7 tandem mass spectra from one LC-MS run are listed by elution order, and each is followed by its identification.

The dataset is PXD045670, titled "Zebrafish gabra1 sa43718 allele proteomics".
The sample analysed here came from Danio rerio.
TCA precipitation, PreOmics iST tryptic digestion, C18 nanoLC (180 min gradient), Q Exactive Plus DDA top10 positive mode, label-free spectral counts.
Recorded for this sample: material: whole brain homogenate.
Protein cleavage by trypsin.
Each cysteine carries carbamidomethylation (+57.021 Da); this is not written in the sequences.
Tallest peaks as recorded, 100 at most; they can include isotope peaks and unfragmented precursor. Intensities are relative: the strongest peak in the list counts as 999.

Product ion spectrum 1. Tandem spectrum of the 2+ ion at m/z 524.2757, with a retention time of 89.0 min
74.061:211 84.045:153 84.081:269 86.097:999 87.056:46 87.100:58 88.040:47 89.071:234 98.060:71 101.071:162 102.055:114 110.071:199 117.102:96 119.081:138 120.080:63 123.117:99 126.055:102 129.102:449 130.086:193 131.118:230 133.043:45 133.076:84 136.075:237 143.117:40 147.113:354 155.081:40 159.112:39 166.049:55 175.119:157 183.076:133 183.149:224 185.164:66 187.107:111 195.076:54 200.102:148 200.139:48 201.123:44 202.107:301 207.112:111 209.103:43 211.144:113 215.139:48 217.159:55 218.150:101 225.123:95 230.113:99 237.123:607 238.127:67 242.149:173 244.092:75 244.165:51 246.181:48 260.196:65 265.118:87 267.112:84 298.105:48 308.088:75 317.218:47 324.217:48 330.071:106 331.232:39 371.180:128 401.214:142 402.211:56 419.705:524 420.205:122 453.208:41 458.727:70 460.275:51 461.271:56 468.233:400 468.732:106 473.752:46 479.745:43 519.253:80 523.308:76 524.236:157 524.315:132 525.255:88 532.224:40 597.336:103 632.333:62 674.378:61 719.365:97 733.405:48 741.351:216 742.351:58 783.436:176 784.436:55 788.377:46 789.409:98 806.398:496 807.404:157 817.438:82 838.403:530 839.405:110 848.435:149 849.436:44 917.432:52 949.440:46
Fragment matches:
  147.113 y1 +K
  260.196 y2 +I
  331.232 y3 +A
  460.275 y4 +E
  597.336 y5 +H
  783.436 y7 +SV
  473.752 y8^2+ +Y
  265.118 b2 +TY
  129.102 y1-18
  130.086 y1-17
  74.061 a1
  237.123 a2
  453.208 internal SVHE
  84.045 immonium E-18
  84.081 immonium K-17
  86.097 immonium L/I
  102.055 immonium E
  110.071 immonium H
  136.075 immonium Y
  87.100 immonium L/I M+1
  238.127 a2 M+1
  784.436 y7 M+1
Ranked matches:
#1 TYSVHEAIK | 0.95
Theoretical neutral mass: 1046.5397 Da | Observed mass: 1046.537 Da | Stretches of unproven order: S3-V4

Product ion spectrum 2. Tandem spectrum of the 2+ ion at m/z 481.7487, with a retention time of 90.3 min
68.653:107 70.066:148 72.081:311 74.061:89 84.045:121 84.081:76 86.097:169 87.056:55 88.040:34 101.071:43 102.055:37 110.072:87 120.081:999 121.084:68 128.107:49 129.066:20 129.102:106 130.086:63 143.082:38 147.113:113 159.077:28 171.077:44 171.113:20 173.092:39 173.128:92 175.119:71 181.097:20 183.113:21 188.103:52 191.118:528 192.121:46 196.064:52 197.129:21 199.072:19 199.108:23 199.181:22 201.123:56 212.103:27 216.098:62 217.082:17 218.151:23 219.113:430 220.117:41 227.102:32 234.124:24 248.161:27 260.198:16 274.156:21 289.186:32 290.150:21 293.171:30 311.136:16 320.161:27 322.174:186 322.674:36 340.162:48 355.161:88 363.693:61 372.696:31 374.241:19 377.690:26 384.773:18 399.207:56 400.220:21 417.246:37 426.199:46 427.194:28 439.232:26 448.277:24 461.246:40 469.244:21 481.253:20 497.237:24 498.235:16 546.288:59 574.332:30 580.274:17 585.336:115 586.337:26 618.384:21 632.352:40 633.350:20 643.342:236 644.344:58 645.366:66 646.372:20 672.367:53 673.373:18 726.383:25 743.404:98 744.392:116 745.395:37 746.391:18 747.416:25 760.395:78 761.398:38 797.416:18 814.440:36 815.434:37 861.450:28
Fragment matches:
  147.113 y1 +K
  218.151 y2 +A
  289.186 y3 +A
  417.246 y4 +Q
  546.288 y5 +E
  643.342 y6 +P
  322.174 y6^2+
  744.392 y7 +T
  372.696 y7^2+
  815.434 y8 +A
  219.113 b2 +FA
  320.161 b3 +T
  129.102 y1-18
  130.086 y1-17
  201.123 y2-17
  400.220 y4-17
  726.383 y7-18
  363.693 y7-18^2+
  797.416 y8-18
  399.207 b4-18
  191.118 a2
  143.082 internal AA
  171.113 internal TP-28
  173.092 internal AT
  181.097 internal TP-18
  199.108 internal TP
  227.102 internal PE
  355.161 internal PEQ
  426.199 internal PEQA
  497.237 internal PEQAA
  70.066 immonium P
  74.061 immonium T
  84.045 immonium E-18
  84.081 immonium K-17
  101.071 immonium Q
  102.055 immonium E
  120.081 immonium F
  121.084 immonium F M+1
  192.121 a2 M+1
  220.117 b2 M+1
  322.674 y6^2+ M+1
  644.344 y6 M+1
  745.395 y7 M+1
Ranked matches:
#1 FATPEQAAK | 0.99
Theoretical neutral mass: 961.4869 Da | Observed mass: 961.483 Da | Stretches of unproven order: none
Probably co-isolated: FAASPNQVK, 2+, precursor 481.26. Ions: b3 290.150, y3 374.241, y5 585.336, y6 672.367, y7 743.404, y8 814.440

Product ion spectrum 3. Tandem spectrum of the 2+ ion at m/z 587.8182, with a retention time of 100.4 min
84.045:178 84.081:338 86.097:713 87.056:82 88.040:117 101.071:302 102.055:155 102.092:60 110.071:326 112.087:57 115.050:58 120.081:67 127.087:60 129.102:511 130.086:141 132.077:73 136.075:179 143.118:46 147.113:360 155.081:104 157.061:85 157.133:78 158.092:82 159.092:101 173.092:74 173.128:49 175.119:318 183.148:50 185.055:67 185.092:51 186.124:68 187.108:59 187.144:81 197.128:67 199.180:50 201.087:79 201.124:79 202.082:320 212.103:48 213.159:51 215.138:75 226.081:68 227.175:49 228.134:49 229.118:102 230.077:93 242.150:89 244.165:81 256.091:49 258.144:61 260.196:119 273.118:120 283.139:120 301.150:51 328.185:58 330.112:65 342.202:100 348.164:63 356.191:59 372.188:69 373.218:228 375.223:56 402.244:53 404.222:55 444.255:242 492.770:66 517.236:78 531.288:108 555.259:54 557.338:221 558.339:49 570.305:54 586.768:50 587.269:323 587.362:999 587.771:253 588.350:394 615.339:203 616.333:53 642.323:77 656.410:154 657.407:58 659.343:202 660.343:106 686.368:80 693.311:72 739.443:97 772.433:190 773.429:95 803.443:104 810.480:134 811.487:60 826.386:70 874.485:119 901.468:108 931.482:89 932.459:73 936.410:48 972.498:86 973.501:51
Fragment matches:
  175.119 y1 +R
  373.218 y3 +PT
  444.255 y4 +A
  557.338 y5 +L
  656.410 y6 +V
  803.443 y7 +M[+15.9949]
  874.485 y8 +A
  173.092 b2 +AT
  301.150 b3 +Q
  372.188 b4 +A
  158.092 y1-17
  356.191 y3-17
  739.443 y7-64
  810.480 y8-64
  492.770 y9-18^2+
  155.081 b2-18
  283.139 b3-18
  84.045 immonium Q-17
  86.097 immonium L/I
  101.071 immonium Q
  112.087 immonium R-17
  558.339 y5 M+1
  657.407 y6 M+1
  811.487 y8-64 M+1
Ranked matches:
#1 ATQAM[+15.9949]VLAPTR | 0.99
Theoretical neutral mass: 1173.6176 Da | Observed mass: 1173.622 Da | Stretches of unproven order: A1-T2, P9-T10

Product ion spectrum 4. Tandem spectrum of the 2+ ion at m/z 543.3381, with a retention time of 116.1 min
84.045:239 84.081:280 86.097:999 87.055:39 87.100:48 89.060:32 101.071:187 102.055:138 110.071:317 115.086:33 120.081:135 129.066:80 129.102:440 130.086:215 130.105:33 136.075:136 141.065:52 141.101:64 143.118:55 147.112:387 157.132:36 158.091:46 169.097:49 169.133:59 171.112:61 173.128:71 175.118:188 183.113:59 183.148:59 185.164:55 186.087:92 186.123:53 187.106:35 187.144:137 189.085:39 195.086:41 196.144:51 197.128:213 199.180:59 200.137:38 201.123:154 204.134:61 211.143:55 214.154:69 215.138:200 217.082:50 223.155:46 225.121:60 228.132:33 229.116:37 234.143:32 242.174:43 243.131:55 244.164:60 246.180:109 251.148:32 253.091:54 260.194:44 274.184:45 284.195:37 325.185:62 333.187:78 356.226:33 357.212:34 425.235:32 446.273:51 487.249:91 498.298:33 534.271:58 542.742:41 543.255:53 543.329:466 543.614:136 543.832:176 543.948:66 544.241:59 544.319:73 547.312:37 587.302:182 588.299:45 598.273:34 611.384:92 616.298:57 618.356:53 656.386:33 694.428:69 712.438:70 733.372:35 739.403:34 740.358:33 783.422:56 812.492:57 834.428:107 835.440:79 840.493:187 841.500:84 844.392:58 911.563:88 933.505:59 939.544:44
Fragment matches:
  147.112 y1 +K
  246.180 y2 +V
  498.298 b4
  611.384 b5 +L
  712.438 b6 +T
  840.493 b7 +Q
  939.544 b8 +V
  129.102 y1-18
  130.086 y1-17
  356.226 y3-18
  357.212 y3-17
  694.428 b6-18
  812.492 a7
  911.563 a8
  84.045 immonium Q-17
  84.081 immonium K-17
  86.097 immonium L/I
  101.071 immonium Q
  87.100 immonium L/I M+1
  130.105 y1-18 M+1
  841.500 b7 M+1
Ranked matches:
#1 IRDILTQVK | 0.99
Theoretical neutral mass: 1084.6604 Da | Observed mass: 1084.662 Da | Stretches of unproven order: I1-I4
Probably co-isolated: ELANAGHVTDATLSAR, 3+, precursor 542.61. Ions: y1 175.118, b2 243.131, y3 333.187, y4 446.273, y6 618.356, y8 834.428

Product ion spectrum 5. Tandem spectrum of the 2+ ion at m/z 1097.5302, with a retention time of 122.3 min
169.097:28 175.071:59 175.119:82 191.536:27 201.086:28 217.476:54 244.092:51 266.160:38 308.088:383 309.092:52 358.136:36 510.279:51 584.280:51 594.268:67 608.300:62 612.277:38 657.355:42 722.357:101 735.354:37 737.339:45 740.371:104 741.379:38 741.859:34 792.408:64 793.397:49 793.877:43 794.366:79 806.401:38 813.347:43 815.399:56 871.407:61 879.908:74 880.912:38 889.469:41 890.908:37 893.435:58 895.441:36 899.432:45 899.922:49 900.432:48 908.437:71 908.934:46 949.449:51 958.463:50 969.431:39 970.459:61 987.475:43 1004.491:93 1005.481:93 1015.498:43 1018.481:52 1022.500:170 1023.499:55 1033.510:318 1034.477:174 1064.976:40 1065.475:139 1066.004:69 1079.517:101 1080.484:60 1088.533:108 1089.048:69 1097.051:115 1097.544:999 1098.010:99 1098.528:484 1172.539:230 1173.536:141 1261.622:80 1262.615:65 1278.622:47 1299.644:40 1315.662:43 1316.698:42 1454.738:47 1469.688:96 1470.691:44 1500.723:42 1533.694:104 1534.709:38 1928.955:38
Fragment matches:
  1172.539 y12
  612.277 b5
  740.371 b6 +K
  1022.500 b9 +PAN
  1315.662 b12 +PPV
  815.399 b15^2+ +NAE
  879.908 b16^2+ +E
  908.437 b17^2+ +G
  175.071 y2-18
  594.268 b5-18
  722.357 b6-18
  1004.491 b9-18
  1005.481 b9-17
  806.401 b15-18^2+
  871.407 b16-17^2+
  899.432 b17-18^2+
  899.922 b17-17^2+
  949.449 b18-17^2+
  584.280 a5
  1088.533 precursor-18^2+
  510.279 internal PFHK
  608.300 internal PPVNAE
  741.379 b6 M+1
  908.934 b17^2+ M+1
  1023.499 b9 M+1
  1173.536 y12 M+1
Ranked matches:
#1 ETPFHKPANPPVNAEEGVSSS | 0.90
Theoretical neutral mass: 2193.0338 Da | Observed mass: 2193.046 Da | Stretches of unproven order: E1-H5, P7-N9, P10-V12, N13-E15, V18-S21

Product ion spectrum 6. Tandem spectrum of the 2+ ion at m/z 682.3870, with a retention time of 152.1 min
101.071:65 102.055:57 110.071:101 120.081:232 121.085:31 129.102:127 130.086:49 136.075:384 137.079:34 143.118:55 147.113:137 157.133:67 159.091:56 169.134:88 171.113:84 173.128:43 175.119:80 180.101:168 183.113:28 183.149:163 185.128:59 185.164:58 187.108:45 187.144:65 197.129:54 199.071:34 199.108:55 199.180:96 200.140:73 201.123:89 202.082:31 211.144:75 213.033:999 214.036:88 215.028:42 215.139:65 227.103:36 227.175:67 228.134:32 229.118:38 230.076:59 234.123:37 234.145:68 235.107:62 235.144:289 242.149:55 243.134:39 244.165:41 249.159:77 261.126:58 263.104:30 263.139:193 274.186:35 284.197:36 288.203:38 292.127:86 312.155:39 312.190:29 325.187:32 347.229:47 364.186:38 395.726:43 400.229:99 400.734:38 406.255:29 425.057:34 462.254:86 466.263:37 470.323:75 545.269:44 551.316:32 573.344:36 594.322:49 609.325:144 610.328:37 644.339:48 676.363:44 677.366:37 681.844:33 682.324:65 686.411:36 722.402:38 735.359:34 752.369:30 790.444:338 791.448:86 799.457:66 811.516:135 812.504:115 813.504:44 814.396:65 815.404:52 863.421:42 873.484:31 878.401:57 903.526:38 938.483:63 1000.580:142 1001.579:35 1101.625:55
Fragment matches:
  147.113 y1 +K
  466.263 y4 +GYV
  594.322 y5 +Q
  790.444 y7 +PV
  395.726 y7^2+
  903.526 y8 +L
  1000.580 y9 +P
  1101.625 y10 +T
  551.316 y10^2+
  263.139 b2 +YV
  364.186 b3 +T
  129.102 y1-18
  130.086 y1-17
  676.363 y6-17
  235.144 a2
  312.190 internal TPL
  325.187 internal PVQ
  545.269 internal PVQGY
  644.339 internal PVQGYV
  101.071 immonium Q
  136.075 immonium Y
  137.079 immonium Y M+1
  677.366 y6-17 M+1
  791.448 y7 M+1
  1001.579 y9 M+1
Ranked matches:
#1 YVTPLPVQGYVK | 0.99
Theoretical neutral mass: 1362.7547 Da | Observed mass: 1362.759 Da | Stretches of unproven order: Y1-V2, P6-V7, G9-V11

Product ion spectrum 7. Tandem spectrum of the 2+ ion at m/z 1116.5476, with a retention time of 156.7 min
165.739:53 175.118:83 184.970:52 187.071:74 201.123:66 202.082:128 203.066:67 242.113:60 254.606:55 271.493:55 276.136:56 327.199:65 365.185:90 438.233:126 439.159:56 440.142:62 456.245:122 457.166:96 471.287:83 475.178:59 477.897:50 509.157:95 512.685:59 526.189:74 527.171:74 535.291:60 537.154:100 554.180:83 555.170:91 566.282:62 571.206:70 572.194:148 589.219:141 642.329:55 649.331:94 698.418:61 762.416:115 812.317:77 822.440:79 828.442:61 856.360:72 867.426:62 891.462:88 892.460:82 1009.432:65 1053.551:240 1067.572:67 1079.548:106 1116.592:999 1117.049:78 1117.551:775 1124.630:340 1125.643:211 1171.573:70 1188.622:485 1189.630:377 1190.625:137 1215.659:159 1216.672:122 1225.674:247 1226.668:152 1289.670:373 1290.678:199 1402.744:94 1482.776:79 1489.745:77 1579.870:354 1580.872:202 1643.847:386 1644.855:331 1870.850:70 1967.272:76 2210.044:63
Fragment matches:
  365.185 y3 +AM[+15.9949]K
  535.291 y5 +GL
  649.331 y6 +N
  762.416 y7 +L
  891.462 y8 +E
  1188.622 y11 +PTV
  1289.670 y12 +T
  1402.744 y13 +I
  1643.847 y16 +PGS
  822.440 y16^2+
  187.071 b2 +AD
  475.178 b5 +SNS
  589.219 b6 +N
  276.136 y2-18
  698.418 y7-64
  1124.630 y11-64
  1225.674 y12-64
  1579.870 y16-64
  457.166 b5-18
  571.206 b6-18
  572.194 b6-17
  812.317 b9-18
  242.113 internal PGS
  456.245 internal VELN
  892.460 y8 M+1
  1125.643 y11-64 M+1
  1189.630 y11 M+1
  1190.625 y11 M+2
  1226.668 y12-64 M+1
  1290.678 y12 M+1
  1580.872 y16-64 M+1
  1644.855 y16 M+1
Ranked matches:
#1 ADSNSNPGSITPTVELNGLAM[+15.9949]K | 0.99
Theoretical neutral mass: 2231.0740 Da | Observed mass: 2231.081 Da | Stretches of unproven order: A1-D2, S3-S5, P7-S9, P12-V14, G18-L19, A20-K22